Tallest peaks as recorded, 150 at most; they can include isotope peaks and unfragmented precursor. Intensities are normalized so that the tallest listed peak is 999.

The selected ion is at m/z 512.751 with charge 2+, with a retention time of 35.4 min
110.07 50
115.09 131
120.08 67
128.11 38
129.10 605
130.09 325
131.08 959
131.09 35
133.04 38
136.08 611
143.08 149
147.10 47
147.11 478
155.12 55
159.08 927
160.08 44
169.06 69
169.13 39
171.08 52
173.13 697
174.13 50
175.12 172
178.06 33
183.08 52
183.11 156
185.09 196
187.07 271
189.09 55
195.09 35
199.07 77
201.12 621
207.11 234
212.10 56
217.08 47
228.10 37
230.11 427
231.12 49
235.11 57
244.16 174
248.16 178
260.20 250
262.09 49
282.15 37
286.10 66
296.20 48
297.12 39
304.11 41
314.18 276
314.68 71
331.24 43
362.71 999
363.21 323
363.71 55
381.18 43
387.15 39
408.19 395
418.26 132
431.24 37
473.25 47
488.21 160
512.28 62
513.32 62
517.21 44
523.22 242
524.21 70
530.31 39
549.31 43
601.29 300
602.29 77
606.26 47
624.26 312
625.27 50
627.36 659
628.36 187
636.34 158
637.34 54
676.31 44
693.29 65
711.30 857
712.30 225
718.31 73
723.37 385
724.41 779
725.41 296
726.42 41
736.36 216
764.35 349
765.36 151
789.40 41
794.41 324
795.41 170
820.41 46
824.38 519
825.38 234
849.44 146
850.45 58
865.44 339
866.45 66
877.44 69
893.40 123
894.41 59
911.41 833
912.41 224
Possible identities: {"ISLSTDC(+57.02)TK": "99%"}
Calculated mass: 1023.4907 Da; Intensity explained: 35%; Bond coverage: 8 of 8; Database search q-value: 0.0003; Observed mass: 1023.487 Da
Assigned peaks:
| m/z | ion |
|---|---|
| 129.10 | y1-H2O |
| 130.09 | y1-NH3 |
| 131.09 | y1-NH3 13C |
| 133.04 | imm(C(cam)) |
| 147.11 | y1 |
| 173.13 | a2 |
| 174.13 | a2 13C |
| 183.11 | b2-H2O |
| 201.12 | b2 |
| 248.16 | y2 |
| 286.10 | int STD-H2O |
| 296.20 | b3-H2O |
| 304.11 | int STD |
| 408.19 | y3 |
| 523.22 | y4 |
| 606.26 | y5-H2O |
| 624.26 | y5 |
| 625.27 | y5 13C |
| 693.29 | y6-H2O |
| 711.30 | y6 |
| 712.30 | y6 13C |
| 824.38 | y7 |
| 825.38 | y7 13C |
| 893.40 | y8-H2O |
| 894.41 | y8-H2O 13C |
| 911.41 | y8 |
Probably mixed in: EGIPPVQQR/2 at m/z 512.28, with y1 175.12, b2 187.07, y3 431.24, y4 530.31, y5 627.36, y6 724.41, b8 849.44

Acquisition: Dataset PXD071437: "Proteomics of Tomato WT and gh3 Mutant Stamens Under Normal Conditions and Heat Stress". Species of origin: Solanum lycopersicum. Enzymatic digestion was performed using trypsin. The instrument used was Q Exactive.